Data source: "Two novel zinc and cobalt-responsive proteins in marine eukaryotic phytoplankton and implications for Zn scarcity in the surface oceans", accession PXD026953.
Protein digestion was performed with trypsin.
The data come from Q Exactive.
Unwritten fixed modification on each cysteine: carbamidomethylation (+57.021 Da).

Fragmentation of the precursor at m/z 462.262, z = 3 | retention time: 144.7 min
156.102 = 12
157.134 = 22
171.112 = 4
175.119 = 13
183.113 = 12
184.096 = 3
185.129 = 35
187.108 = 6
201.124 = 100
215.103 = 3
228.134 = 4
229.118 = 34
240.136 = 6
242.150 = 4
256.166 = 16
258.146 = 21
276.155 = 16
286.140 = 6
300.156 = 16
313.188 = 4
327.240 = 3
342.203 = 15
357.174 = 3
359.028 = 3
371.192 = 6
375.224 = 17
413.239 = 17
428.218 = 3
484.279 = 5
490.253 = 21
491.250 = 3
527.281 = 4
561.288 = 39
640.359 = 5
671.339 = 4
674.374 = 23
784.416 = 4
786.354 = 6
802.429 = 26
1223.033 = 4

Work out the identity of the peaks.
mz,ion
276.155,y2
375.224,y3
490.253,y4
561.288,y5
674.374,y6
802.429,y8
229.118,b2
342.203,b3
413.239,b4
484.279,b5
258.146,y2-H2O
784.416,y8-H2O
201.124,a2
157.134,internal LA-CO
171.112,internal AV
185.129,internal LA
187.108,internal DV-CO
215.103,internal DV
228.134,internal AVG
242.150,internal AAV
256.166,internal LAA
286.140,internal ADV
300.156,internal LAD
313.188,internal GALA
371.192,internal ALAD

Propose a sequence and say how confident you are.
DILAAVGALADVEK
Estimated probability: 99%

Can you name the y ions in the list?
y2, y3, y4, y5, y6 and y8.

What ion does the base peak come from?
m/z 201.124 is identified as a2, representing the first 2 residues (DI), charge 1+, minus CO.

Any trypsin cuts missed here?
Zero missed sites.

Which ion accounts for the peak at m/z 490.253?
m/z 490.253, ion y4, the last 4 residues (DVEK), charge 1+.